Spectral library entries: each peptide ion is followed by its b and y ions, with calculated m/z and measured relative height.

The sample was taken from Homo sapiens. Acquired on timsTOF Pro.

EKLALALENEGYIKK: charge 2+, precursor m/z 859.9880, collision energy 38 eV
peak 275.208 69 (y2)
peak 388.292 25 (y3)
peak 851.462 100 (y7)
peak 1331.684 31 (b12)
peak 1444.768 30 (b13)
peak 1572.863 38 (b14)

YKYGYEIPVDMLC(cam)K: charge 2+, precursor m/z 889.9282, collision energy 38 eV
peak 292.166 79 (b2)
peak 307.143 92 (y2)
peak 455.229 83 (b3)
peak 512.250 51 (b4)
peak 551.268 40 (y4)
peak 666.295 84 (y5)
peak 675.314 30 (b5)
peak 765.363 62 (y6)
peak 804.356 54 (b6)
peak 862.416 73 (y7)
peak 917.440 54 (b7)
peak 975.500 100 (y8)
peak 1014.493 30 (b8)
peak 1104.543 43 (y9)
peak 1113.562 30 (b9)
peak 1228.589 35 (b10)
peak 1267.606 73 (y10)
peak 1324.628 68 (y11)
peak 1487.691 63 (y12)
peak 1615.786 40 (y13)

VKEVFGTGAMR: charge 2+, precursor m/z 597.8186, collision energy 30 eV
peak 456.282 38 (b4)
peak 535.266 83 (y5)
peak 592.287 19 (y6)
peak 603.350 48 (b5)
peak 739.356 47 (y7)
peak 838.424 98 (y8)
peak 967.467 100 (y9)
peak 1095.562 33 (y10)

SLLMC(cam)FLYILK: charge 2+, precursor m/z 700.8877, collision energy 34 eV
peak 260.197 79 (y2)
peak 314.207 67 (b3)
peak 536.344 100 (y4)
peak 649.428 17 (y5)
peak 1087.568 21 (y8)
peak 1200.652 92 (y9)

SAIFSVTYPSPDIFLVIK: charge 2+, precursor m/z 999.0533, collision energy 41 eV
peak 272.160 100 (b3)
peak 359.265 80 (y3)
peak 506.261 56 (b5)
peak 605.329 40 (b6)
peak 619.418 54 (y5)
peak 706.377 43 (b7)
peak 869.440 13 (b8)
peak 944.582 21 (y8)
peak 966.493 24 (b9)
peak 1031.614 39 (y9)
peak 1128.666 70 (y10)
peak 1291.730 51 (y11)
peak 1378.689 48 (b13)
peak 1392.777 24 (y12)
peak 1491.846 36 (y13)
peak 1578.878 26 (y14)

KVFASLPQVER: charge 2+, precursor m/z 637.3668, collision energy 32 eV
peak 403.230 34 (y3)
peak 446.276 15 (b4)
peak 533.308 8 (b5)
peak 628.341 100 (y5)
peak 646.392 15 (b6)
peak 741.425 35 (y6)
peak 828.457 50 (y7)
peak 899.495 22 (y8)
peak 1046.563 40 (y9)
peak 1099.615 7 (b10)
peak 1145.631 19 (y10)